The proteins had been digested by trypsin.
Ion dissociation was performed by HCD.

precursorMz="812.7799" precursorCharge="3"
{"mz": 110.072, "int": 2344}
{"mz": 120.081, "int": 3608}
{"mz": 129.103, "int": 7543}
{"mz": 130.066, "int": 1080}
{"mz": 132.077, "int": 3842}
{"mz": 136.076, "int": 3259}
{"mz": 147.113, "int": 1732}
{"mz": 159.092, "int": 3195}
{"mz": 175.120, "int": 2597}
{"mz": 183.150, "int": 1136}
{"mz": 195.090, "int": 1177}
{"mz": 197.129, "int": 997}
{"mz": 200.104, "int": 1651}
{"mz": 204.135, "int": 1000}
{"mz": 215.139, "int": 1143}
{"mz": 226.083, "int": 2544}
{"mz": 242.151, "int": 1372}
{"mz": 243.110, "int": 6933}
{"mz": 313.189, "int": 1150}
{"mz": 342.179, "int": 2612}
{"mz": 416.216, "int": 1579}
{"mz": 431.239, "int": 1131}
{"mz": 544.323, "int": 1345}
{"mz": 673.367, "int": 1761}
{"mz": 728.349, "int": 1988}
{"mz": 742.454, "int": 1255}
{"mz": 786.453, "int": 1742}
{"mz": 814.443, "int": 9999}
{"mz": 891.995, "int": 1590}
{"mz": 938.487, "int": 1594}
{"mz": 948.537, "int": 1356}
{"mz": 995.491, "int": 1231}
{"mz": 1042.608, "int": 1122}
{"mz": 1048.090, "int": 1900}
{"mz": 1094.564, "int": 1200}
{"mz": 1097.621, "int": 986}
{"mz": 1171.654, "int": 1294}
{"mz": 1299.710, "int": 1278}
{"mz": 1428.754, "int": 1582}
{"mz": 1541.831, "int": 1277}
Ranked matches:
* NQVAQLLQLEQEQKLEIQQR	0.99
Modified residues: none | Theoretical neutral mass: 2435.3132 Da | Precursor mass error: +1.9 ppm | Bonds covered: 14 of 19 | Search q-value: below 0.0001 | Precursor neutral mass: 2435.318 Da
Identified fragments: y1 = 175.120, b2-NH3 = 226.083, b2 = 243.110, int(AQL) = 313.189, b3 = 342.179, y3 = 431.239, y4 = 544.323, y5 = 673.367, y6 = 786.453, y14++ = 891.995, y15++ = 948.537, y8 = 1042.608, y17++ = 1048.090, y18++ = 1097.621, y9 = 1171.654, y10 = 1299.710, y11 = 1428.754, y12 = 1541.831